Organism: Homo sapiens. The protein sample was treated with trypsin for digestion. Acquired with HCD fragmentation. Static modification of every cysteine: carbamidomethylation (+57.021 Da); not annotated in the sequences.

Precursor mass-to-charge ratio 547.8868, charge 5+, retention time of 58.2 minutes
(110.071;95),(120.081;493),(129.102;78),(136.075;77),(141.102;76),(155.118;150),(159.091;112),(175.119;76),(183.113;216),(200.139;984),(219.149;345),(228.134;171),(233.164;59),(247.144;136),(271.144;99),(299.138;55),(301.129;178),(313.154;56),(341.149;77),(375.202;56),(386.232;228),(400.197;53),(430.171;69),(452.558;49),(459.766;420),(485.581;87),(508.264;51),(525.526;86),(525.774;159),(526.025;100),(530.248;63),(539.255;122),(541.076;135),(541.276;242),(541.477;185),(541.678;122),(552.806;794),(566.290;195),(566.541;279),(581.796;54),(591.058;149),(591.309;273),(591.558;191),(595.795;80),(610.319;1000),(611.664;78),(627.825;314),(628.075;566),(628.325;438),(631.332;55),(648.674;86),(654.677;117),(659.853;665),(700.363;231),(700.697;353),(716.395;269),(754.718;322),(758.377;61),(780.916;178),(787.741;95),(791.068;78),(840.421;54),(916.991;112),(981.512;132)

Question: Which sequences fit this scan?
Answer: {"NLFVYHESGKEIVDWFNALRAAR": "confident"}

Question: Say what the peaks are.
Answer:
mz,ion
110.071,imm H
120.081,imm F
136.075,imm Y
159.091,imm W
175.119,y1
200.139,a2
219.149,int FV-CO
228.134,b2
247.144,int FV
301.129,int YH
375.202,b3
386.232,y7^2
400.197,int VYH
430.171,int YHE
459.766,y8^2
552.806,y9^2
610.319,y10^2
611.664,y16^3
654.677,y17^3
659.853,y11^2
700.363,y18^3
700.697,y18^3 M+1
716.395,y12^2
754.718,y19^3
780.916,y13^2
787.741,y20^3
916.991,y16^2
981.512,y17^2